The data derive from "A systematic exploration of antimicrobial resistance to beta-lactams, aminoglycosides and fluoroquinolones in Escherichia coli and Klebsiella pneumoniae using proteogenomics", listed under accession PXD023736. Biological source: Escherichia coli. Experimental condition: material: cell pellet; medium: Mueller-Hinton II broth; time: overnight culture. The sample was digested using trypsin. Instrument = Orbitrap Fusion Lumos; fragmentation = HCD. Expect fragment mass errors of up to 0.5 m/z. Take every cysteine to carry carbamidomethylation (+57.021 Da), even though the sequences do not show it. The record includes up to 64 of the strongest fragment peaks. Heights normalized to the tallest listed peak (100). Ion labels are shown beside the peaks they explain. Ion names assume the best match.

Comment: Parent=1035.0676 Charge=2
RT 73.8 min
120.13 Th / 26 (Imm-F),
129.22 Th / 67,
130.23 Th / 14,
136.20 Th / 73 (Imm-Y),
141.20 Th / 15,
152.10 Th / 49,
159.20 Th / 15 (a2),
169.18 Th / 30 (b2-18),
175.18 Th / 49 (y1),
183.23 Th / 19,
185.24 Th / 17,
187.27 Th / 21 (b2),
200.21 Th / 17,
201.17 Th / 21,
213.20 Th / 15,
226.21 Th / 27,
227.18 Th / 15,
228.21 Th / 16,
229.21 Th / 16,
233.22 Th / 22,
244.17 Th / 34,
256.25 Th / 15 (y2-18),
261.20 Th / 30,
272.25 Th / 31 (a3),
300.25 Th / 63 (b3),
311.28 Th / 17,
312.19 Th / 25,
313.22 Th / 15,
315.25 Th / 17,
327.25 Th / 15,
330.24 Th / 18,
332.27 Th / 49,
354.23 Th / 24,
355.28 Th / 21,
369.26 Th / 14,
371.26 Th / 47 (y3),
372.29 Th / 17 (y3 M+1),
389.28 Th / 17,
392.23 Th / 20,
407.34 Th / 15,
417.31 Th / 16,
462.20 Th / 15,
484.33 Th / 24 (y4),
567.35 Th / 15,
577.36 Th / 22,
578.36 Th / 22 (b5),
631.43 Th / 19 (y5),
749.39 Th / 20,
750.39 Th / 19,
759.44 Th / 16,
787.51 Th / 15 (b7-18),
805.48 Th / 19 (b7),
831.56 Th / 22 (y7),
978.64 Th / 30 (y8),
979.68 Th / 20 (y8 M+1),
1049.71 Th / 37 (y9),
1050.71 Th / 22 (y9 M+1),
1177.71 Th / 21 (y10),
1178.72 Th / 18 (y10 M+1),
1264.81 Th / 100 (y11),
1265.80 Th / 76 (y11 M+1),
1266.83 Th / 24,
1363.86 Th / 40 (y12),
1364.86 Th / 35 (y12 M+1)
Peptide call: ADLYDKVSQAFTVFLPVR
Estimated probability: 90%
PTMs: none
Elemental formula: C97H149N23O27
Precursor error: +10.3 ppm
Share of listed intensity explained: 53%
Bond coverage: 13 of 17
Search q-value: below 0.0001
Protein match: GMP synthase [glutamine-hydrolyzing] (guaA, P64295)
Location: 438-455
Protein's organism: Escherichia coli
Residues whose order the peaks leave open: A1-D2, Y4-D5, T12-V13, P16-V17